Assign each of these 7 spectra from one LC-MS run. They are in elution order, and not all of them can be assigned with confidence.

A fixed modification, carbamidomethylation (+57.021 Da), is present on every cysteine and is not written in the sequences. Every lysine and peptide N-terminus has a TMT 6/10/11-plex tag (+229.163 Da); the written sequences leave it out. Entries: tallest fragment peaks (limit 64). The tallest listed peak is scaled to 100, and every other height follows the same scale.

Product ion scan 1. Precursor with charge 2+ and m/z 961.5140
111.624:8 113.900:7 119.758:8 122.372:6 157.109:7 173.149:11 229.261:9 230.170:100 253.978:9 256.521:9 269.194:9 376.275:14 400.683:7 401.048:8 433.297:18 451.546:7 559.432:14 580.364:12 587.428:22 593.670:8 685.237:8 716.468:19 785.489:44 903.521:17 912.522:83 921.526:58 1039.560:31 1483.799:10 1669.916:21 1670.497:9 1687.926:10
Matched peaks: y1 at 376.28, y2 at 433.30, y3 at 580.36, y8 at 1039.56, b1 at 587.43, b2 at 716.47, b3-H3PO4 at 785.49, a1 at 559.43, parent-H3PO4^2 at 912.52, intact tag at 230.17
Top candidate: KES(ph)PTSSSFGK [near certain]
Modified residues: phosphorylation on S3
Intensity explained: 59%
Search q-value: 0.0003

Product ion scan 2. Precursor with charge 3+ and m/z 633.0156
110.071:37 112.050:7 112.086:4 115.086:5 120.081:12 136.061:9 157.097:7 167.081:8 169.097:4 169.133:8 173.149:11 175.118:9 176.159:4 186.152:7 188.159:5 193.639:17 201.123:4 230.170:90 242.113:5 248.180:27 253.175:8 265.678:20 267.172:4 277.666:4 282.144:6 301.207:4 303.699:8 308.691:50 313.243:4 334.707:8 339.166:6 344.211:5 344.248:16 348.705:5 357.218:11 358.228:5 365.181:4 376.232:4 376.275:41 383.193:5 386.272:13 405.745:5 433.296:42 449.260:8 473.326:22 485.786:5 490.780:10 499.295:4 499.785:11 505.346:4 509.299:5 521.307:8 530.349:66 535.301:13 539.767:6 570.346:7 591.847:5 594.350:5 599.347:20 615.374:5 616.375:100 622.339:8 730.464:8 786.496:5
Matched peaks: y1 at 376.28, y2 at 433.30, y3 at 530.35, y3^2 at 265.68, y5 at 730.46, b1 at 386.27, b1^2 at 193.64, b2^2 at 267.17, b3-H3PO4 at 616.38, b3-H3PO4^2 at 308.69, b4-H3PO4^2 at 357.22, b5-H3PO4^2 at 405.75, b6-H3PO4^2 at 449.26, b7-H3PO4^2 at 499.79, b7-H2O^2 at 539.77, b8-H3PO4^2 at 535.30, b9-H3PO4^2 at 591.85, a2 at 505.35, internal LS at 201.12, internal SPG at 242.11, internal PPS at 282.14, internal PPST at 383.19, R-NH3 immonium at 112.09, F immonium at 120.08, intact tag at 230.17
Top candidate: RFT(ph)PPSTALSPGK [near certain]
Modified residues: phosphorylation on T3
Intensity explained: 62%

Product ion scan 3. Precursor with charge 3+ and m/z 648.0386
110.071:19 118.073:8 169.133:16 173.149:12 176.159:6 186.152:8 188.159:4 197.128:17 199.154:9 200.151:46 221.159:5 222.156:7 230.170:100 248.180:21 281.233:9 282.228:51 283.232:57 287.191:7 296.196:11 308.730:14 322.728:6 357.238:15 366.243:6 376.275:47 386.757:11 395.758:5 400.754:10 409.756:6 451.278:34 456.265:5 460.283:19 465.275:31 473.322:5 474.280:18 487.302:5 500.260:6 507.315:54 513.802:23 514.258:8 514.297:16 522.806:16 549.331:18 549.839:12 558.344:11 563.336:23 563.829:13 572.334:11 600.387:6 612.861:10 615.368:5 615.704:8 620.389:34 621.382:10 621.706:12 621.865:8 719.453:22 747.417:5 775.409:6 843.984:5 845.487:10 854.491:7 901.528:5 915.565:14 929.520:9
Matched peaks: y1 at 376.28, y2 at 507.32, b1 at 287.19, b2^2 at 322.73, b3^2 at 366.24, b5^2 at 514.26, b3-H2O^2 at 357.24, b4-H3PO4^2 at 400.75, b5-H3PO4^2 at 465.28, b6-H3PO4^2 at 513.80, b7-H3PO4^2 at 563.34, b10-NH3^2 at 775.41, internal PVV at 296.20, intact tag at 230.17
Top candidate: GKSS(ph)EPVVIMK [toss-up] / GKS(ph)SEPVVIMK [toss-up]
Positional isomers that this scan does not fully resolve.

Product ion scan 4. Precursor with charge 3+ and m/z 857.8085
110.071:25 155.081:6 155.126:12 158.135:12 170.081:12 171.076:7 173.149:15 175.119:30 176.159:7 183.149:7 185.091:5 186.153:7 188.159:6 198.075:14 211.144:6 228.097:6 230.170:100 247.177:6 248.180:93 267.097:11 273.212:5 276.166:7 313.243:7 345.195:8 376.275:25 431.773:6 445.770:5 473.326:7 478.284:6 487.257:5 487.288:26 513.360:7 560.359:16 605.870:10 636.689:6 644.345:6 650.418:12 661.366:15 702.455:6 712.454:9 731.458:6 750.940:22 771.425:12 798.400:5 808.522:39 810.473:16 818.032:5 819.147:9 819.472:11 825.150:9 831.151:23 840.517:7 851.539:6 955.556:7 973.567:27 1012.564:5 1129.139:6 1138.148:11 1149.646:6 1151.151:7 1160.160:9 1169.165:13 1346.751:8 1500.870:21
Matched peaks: y1 at 175.12, y5 at 661.37, y12 at 1500.87, y12^2 at 750.94, b1 at 345.20, b2 at 702.46, b4^2 at 445.77, y5-NH3 at 644.35, b5-H3PO4 at 973.57, b5-H3PO4^2 at 487.29, parent-H3PO4^3 at 825.15, internal PFLE at 487.26, intact tag at 230.17
Top candidate: DKSTT(ph)PGGTGIKPFLER [very likely]
Modified residues: phosphorylation on T5
Intensity explained: 32%
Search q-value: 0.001

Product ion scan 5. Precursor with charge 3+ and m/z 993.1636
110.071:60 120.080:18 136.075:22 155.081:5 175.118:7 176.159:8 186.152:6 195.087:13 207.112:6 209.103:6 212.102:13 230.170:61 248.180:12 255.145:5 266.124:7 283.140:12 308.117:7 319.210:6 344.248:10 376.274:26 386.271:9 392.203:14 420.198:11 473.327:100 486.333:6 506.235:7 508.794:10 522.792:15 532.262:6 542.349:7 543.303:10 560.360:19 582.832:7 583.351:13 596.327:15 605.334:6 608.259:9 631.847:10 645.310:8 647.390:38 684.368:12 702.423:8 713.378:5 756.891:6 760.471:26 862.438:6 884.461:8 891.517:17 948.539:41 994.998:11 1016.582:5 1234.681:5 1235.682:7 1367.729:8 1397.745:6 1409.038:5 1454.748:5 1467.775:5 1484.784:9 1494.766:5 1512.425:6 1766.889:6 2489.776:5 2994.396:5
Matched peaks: y1 at 376.27, y2 at 473.33, y3 at 560.36, y4 at 647.39, y5 at 760.47, y6 at 891.52, y7 at 948.54, y8^2 at 543.30, y12 at 1367.73, y12^2 at 684.37, y13 at 1454.75, b1 at 386.27, b9^2 at 645.31, y3-H2O at 542.35, b3-H3PO4 at 583.35, b7-H2O^2 at 506.24, b8-H3PO4^2 at 522.79, b9-H3PO4^2 at 596.33, b10-H3PO4^2 at 631.85, b11-H3PO4^2 at 713.38, b12-H3PO4^2 at 756.89, b15-H3PO4^2 at 862.44, b18-H3PO4^2 at 995.00, a2 at 486.33, internal PG at 155.08, internal HG at 195.09, internal AH at 209.10, internal PGG at 212.10, internal GAH at 266.12, internal PGGA at 283.14, internal PGGAH at 420.20, H immonium at 110.07, F immonium at 120.08, Y immonium at 136.08, intact tag at 230.17
Top candidate: RQS(ph)FGGSLFAYSPGGAHGMLSSPK [toss-up] / RQSFGGS(ph)LFAYSPGGAHGMLSSPK [long shot]
Positional isomers that this scan does not fully resolve.

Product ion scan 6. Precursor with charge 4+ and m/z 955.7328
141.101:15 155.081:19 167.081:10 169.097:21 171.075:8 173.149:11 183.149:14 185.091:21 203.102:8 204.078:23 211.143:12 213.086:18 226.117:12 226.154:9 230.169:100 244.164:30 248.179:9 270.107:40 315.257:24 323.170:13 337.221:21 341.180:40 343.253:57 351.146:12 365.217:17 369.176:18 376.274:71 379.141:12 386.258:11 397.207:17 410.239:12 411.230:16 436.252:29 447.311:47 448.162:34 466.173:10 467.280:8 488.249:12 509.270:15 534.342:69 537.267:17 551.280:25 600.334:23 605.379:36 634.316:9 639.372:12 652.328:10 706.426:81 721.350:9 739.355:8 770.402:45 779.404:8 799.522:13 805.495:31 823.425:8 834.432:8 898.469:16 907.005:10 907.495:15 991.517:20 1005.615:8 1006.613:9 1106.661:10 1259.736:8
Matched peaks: y1 at 376.27, y2 at 447.31, y3 at 534.34, y4 at 605.38, y5 at 706.43, y6 at 805.50, y8 at 1005.62, y9 at 1106.66, y17^2 at 907.01, b1 at 343.25, b3 at 600.33, b5-H3PO4 at 770.40, a1 at 315.26, internal PDG at 270.11, internal PGPL at 365.22, internal PDGV at 369.18, internal PLAD at 397.21, internal PGPLA at 436.25, internal PAPDGV at 537.27, internal PGPLAD at 551.28, intact tag at 230.17, y8 isotope at 1006.61
Top candidate: LPCTS(ph)PSGSTTTQPAPDGVPGPLADTSLVTASAK [likely] / LPCT(ph)SPSGSTTTQPAPDGVPGPLADTSLVTASAK [long shot]
Positional isomers that this scan does not fully resolve.

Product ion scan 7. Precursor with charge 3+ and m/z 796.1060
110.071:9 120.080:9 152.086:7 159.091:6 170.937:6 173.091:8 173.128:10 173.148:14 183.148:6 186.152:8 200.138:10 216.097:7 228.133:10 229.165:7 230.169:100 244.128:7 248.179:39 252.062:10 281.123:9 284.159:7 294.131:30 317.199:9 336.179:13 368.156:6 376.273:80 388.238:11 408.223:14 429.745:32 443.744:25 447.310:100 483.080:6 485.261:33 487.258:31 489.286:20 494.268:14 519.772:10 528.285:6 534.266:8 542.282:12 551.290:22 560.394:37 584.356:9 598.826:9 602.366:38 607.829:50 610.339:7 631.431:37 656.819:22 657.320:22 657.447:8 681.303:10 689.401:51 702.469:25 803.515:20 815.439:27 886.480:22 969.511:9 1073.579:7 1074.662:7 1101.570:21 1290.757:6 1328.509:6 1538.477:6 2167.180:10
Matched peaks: y1 at 376.27, y2 at 447.31, y3 at 560.39, y4 at 631.43, y5 at 702.47, y6 at 803.52, y9 at 1074.66, b1 at 317.20, b2 at 388.24, b3 at 489.29, b4 at 602.37, b5 at 689.40, b4-H2O at 584.36, b7-H3PO4 at 815.44, b8-H3PO4 at 886.48, b10-H3PO4 at 1101.57, internal AT at 173.09, internal NL-CO at 200.14, internal TN at 216.10, internal NL at 228.13, internal TAA at 244.13, intact tag at 230.17
Top candidate: SATLSGS(ph)ATNLASLTAALAK [very likely]
Modified residues: phosphorylation on S7
Intensity explained: 53%
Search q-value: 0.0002

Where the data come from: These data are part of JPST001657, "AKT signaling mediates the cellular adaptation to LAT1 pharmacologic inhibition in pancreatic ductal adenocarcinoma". Sampled organism(s): Homo sapiens. The protease used was trypsin. Which instrument? Q Exactive.